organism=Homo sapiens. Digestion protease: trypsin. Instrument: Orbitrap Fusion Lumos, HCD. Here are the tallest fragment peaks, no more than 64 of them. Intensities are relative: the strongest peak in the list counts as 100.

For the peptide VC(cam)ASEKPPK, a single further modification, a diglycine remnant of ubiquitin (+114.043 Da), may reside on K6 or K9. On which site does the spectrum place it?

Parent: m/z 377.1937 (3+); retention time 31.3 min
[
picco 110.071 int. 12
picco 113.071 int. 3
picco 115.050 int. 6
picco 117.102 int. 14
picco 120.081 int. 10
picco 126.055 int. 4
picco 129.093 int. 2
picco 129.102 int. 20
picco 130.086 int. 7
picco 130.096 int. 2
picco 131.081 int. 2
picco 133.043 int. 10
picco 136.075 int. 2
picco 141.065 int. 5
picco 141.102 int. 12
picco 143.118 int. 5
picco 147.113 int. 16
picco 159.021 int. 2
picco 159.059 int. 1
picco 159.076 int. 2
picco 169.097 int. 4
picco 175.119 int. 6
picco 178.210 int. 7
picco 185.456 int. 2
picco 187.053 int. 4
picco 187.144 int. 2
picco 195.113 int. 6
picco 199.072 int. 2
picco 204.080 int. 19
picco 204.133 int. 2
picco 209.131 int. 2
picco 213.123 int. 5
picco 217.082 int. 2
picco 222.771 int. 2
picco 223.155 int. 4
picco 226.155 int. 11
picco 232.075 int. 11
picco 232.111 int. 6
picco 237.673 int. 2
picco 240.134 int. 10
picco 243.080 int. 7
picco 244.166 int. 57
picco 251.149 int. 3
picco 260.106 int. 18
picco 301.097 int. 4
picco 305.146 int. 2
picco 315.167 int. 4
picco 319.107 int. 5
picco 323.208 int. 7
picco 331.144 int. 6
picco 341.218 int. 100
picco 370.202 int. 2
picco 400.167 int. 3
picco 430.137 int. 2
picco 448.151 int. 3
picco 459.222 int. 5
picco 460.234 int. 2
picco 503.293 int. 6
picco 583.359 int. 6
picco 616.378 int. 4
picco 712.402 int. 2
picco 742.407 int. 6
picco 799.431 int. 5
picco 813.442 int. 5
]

The fragment evidence, y1 at 147.113, y2 at 244.166 and y3 at 341.218, agrees with K6 but not with K9. The modification sits at K6, so the peptide is VC(cam)ASEK(gg)PPK.

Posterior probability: 99%
Labelled peaks: 341.218: y3, 244.166: y2, 129.102: y1-H2O, 204.080: internal C(cam)A-CO, 260.106: b2, 147.113: y1, 232.075: internal C(cam)A, 226.155: y2-H2O, 133.043: imm. C(cam), 130.086: y1-NH3, 323.208: y3-H2O, 331.144: b3, 232.111: a2, 583.359: y4, 195.113: internal PP, 799.431: y6, 319.107: internal C(cam)AS, 141.065: internal AS-H2O, 459.222: internal SEK(gg), 301.097: internal C(cam)AS-H2O, 448.151: internal C(cam)ASE, 400.167: b4-H2O, 199.072: internal SE-H2O, 217.082: internal SE, 159.076: internal AS, 131.081: internal AS-CO, 712.402: y5